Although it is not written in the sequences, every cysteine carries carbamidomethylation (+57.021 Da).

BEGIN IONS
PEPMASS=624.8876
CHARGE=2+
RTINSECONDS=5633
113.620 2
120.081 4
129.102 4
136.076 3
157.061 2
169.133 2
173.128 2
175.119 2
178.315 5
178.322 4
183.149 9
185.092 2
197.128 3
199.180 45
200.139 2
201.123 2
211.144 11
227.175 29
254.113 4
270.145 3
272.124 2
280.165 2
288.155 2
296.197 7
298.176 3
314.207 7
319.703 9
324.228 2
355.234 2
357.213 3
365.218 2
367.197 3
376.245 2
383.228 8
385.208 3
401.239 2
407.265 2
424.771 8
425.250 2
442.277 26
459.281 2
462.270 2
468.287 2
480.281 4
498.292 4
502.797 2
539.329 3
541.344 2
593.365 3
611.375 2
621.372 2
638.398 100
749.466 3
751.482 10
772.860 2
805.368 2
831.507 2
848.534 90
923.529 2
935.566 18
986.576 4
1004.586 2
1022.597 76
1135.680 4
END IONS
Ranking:
1. LLSSPLPVPARV (0.99)
Molecular formula: C58H101N15O15; Bonds covered: 8 of 11; Neutral mass: 1247.761 Da
Identified fragments: 169.133: int(PV-CO), 173.128: int(LS-CO), 183.149: int(PL-CO), 185.092: int(SP), 197.128: int(PV), 199.180: a2, 201.123: int(LS), 211.144: int(PL), 227.175: b2, 254.113: int(SSP-H2O), 270.145: int(LSS-H2O), 272.124: int(SSP), 280.165: int(SPL-H2O), 288.155: int(LSS), 296.197: b3-H2O, 298.176: int(SPL), 314.207: b3, 319.703: y6^2+, 365.218: int(PVPA), 376.245: y7^2+, 383.228: b4-H2O, 385.208: int(LSSP), 401.239: b4, 407.265: int(PLPV), 424.771: y8^2+, 425.250: y4-NH3, 442.277: y4, 459.281: y9-H2O^2+, 468.287: y9^2+, 480.281: b5-H2O, 498.292: b5, 502.797: y10-H2O^2+, 541.344: y5, 593.365: b6-H2O, 611.375: b6, 621.372: y6-NH3, 638.398: y6, 751.482: y7, 831.507: y8-NH3, 848.534: y8, 935.566: y9, 1004.586: y10-H2O, 1022.597: y10, 1135.680: y11

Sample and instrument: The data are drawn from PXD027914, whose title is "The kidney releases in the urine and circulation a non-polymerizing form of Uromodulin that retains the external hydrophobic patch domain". Experimental condition: organism: Homo sapiens; method: Orbitrap Fusion Lumos, trypsin digest, EThcD. Proteins were digested with trypsin. The fragmentation method was HCD.